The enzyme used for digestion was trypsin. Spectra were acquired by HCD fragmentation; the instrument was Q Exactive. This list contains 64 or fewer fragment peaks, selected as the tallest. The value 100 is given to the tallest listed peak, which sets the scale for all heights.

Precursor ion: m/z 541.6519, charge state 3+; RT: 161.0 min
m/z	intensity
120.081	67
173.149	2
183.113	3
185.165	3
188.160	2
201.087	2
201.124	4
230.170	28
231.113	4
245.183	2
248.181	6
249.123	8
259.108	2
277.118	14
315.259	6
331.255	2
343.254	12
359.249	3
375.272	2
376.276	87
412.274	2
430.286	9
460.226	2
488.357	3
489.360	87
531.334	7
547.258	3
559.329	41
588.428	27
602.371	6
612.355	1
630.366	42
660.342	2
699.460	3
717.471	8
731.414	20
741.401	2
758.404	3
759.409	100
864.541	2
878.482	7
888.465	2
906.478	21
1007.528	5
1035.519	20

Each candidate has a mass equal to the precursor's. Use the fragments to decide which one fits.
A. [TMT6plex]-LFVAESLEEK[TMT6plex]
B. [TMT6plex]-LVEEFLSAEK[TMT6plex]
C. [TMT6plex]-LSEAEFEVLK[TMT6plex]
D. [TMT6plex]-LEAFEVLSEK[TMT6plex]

The answer is C.

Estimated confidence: confident, 99%
What each peak is:
376.276 y1 +K[TMT6plex]
489.360 y2 +L
245.183 y2++
588.428 y3 +V
717.471 y4 +E
864.541 y5 +F
343.254 b1 +[TMT6plex]-L
430.286 b2 +S
559.329 b3 +E
630.366 b4 +A
759.409 b5 +E
906.478 b6 +F
1035.519 b7 +E
359.249 y1-NH3
699.460 y4-H2O
412.274 b2-H2O
612.355 b4-H2O
741.401 b5-H2O
888.465 b6-H2O
315.259 a1
531.334 a3
602.371 a4
731.414 a5
878.482 a6
1007.528 a7
201.087 internal-EA
249.123 internal-EF-CO
259.108 internal-EF-H2O
277.118 internal-EF
120.081 F immonium
230.170 whole tag